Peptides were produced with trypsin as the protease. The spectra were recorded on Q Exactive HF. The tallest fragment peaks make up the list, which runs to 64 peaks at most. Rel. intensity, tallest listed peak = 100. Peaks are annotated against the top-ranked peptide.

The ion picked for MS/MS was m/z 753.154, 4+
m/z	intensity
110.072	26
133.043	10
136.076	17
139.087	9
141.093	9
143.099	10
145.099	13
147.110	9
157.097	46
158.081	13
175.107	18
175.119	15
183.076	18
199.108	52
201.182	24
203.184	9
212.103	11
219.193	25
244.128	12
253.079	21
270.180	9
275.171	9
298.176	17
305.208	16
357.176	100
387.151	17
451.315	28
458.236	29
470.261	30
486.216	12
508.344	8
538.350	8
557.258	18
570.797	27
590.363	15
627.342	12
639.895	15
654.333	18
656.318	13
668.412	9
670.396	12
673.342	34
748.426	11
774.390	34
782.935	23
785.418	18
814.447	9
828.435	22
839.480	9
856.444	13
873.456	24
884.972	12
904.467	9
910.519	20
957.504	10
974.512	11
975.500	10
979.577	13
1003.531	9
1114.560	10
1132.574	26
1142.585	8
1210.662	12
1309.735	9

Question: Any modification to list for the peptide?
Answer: Yes, it bears an iTRAQ 8-plex tag on the N-terminus, an iTRAQ 8-plex tag on K1, carbamidomethylation on C8 and carbamidomethylation on C9.

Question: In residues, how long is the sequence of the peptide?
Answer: Peptide length = 22 residues.

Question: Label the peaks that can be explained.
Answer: 175.119 y1 | 458.236 y4 | 670.396 y6 | 785.418 y7 | 856.444 y8 | 957.504 y9 | 1142.585 y11 | 590.363 b5(2+) | 639.895 b6(2+) | 668.412 b7(2+) | 748.426 b8(2+) | 828.435 b9(2+) | 884.972 b10(2+) | 133.043 immonium C(cam)

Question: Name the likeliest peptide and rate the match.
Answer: [+304.2054]-K[+304.2054]ALEEVGC[+57.0215]C[+57.0215]IVGQTADIVPADR
Confidence: 99%

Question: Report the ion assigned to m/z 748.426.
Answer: m/z 748.426 represents b8(2+), namely the first 8 residues (KALEEVGC), charge 2+.

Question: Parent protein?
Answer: Spermatogonial stem-cell renewal factor (C7M84_019389, A0A3R7P724), residues 539 to 560.

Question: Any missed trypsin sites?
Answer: The enzyme failed to cut after K1, giving a count of 1.

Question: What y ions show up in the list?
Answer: y1, y4, y6, y7, y8, y9 and y11.